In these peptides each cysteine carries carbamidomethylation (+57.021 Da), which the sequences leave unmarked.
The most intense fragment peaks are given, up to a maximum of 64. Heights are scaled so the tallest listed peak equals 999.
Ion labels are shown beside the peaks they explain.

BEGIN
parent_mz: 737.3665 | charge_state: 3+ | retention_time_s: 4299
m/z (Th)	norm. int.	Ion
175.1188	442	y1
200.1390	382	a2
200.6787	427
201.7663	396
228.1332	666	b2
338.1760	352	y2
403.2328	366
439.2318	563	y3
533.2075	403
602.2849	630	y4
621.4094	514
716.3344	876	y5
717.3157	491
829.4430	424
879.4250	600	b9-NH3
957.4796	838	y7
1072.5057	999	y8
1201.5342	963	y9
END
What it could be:
1) QVAGVNAQQLEDQLNYTYR | confident, 99%
Elemental formula: C95H148N28O33
Matched intensity: 71%
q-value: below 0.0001
Source protein: Membrane protein putative (SPD_0159, A0A0H2ZPA5)
Residues: 42-60
Organism: Streptococcus pneumoniae
Measured neutral mass: 2209.078 Da

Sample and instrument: Organisms in this study: Streptococcus pneumoniae TIGR4 and Streptococcus pneumoniae D39. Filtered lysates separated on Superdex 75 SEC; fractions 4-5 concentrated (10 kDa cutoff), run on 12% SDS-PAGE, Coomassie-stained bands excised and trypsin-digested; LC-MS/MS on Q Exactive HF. Sample conditions: strain: TIGR4; genotype: wild type; material: cell lysate; extract: size-exclusion fractions 4-5, >10 kDa, SDS-PAGE band. Proteins were cut into peptides with trypsin. The mass spectrometer used for acquisition was Q Exactive HF.